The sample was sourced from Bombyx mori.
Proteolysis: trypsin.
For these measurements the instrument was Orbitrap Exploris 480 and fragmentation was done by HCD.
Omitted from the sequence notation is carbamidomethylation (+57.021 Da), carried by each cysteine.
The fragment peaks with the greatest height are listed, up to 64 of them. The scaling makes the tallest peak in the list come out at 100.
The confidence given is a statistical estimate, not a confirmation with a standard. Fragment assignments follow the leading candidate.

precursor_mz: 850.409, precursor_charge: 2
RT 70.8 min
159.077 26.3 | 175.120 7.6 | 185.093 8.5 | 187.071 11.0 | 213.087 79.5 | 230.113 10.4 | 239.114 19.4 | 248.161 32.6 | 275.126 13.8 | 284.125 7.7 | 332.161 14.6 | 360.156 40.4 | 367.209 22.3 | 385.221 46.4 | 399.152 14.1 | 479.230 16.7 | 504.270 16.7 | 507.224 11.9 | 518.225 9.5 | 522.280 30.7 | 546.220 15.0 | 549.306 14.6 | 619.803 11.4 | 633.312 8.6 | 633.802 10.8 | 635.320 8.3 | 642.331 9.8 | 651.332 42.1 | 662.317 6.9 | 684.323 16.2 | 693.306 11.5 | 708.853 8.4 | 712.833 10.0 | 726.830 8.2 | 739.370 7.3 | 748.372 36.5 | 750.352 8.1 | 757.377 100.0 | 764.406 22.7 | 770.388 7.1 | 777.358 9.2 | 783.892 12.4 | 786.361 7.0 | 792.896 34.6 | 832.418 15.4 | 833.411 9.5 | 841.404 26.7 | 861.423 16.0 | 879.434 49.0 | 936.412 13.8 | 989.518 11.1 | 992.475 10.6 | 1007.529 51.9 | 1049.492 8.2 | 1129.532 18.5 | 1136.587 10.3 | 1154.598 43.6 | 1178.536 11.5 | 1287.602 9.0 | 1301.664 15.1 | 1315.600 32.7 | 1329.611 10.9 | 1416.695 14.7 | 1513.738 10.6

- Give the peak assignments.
  a2 159.077; int PD-CO 185.093; b2 187.071; int PD 213.087; int HT 239.114; y2 248.161; int HH 275.126; b3 284.125; int PDF 360.156; y3-H2O 367.209; y3 385.221; b4 399.152; y8++ 504.270; int PDFF 507.224; a5 518.225; y4 522.280; b5 546.220; y5-H2O 633.312; int PDFFK 635.320; y10-H2O++ 642.331; y11++ 708.853; b12++ 726.830; y12-H2O++ 748.372; int PDFFKD 750.352; y12++ 757.377; y6 764.406; b13++ 777.358; y13-H2O++ 783.892; y13++ 792.896; p-H2O++ 841.404; y7-H2O 861.423; y7 879.434; b8 936.412; y8-H2O 989.518; y8 1007.529; b9 1049.492; y9-H2O 1136.587; y9 1154.598; b10 1178.536; a11 1287.602; y10 1301.664; b11 1315.600; y11 1416.695; y12 1513.738

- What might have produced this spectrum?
  DAPDFFKDIEHHTK
Match probability: 99%

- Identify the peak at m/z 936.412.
  The annotation at m/z 936.412 is b8, which stands for the first 8 residues (DAPDFFKD), charge 1+.

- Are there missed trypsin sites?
  1 missed, following K7.

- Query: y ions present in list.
  y2, y3, y4, y6, y7, y8, y9, y10, y11, y12 and y13.

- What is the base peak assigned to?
  m/z 757.377 is due to y12++, that is, the last 12 residues (PDFFKDIEHHTK), charge 2+.